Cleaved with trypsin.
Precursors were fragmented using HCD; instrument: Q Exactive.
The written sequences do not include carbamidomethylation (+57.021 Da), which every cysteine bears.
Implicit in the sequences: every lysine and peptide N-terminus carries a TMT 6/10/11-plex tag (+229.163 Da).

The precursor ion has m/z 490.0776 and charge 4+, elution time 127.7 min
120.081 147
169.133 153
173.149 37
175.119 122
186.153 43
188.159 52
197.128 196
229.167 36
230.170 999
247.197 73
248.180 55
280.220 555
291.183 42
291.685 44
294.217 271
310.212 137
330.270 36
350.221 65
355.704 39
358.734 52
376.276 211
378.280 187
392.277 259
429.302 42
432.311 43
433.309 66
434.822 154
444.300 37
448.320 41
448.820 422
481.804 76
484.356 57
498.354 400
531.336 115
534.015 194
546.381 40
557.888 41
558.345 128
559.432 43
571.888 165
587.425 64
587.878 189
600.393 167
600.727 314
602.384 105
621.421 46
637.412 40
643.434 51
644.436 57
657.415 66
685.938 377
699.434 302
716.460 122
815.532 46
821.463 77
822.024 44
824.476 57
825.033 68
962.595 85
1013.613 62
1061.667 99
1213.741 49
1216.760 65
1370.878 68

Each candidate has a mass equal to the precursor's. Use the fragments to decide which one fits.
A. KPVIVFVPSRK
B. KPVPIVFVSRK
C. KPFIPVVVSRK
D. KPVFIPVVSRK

A, KPVIVFVPSRK.

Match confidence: near certain
Peak assignments:
immonium F: 120.081
internal-PV-CO: 169.133
internal-PV: 197.128
cleaved tag: 230.170
b1++: 294.217
internal-PVI: 310.212
y4-NH3++: 350.221
y4++: 358.734
y1: 376.276
b3++: 392.277
b4++: 448.820
y6++: 481.804
b5++: 498.354
y7++: 531.336
a1: 559.432
b6++: 571.888
b1: 587.425
y8++: 587.878
y3-NH3: 602.384
b7++: 621.421
y9++: 637.412
y10++: 685.938
y4-NH3: 699.434
y4: 716.460
y5: 815.532
y6: 962.595
y7: 1061.667
y10: 1370.878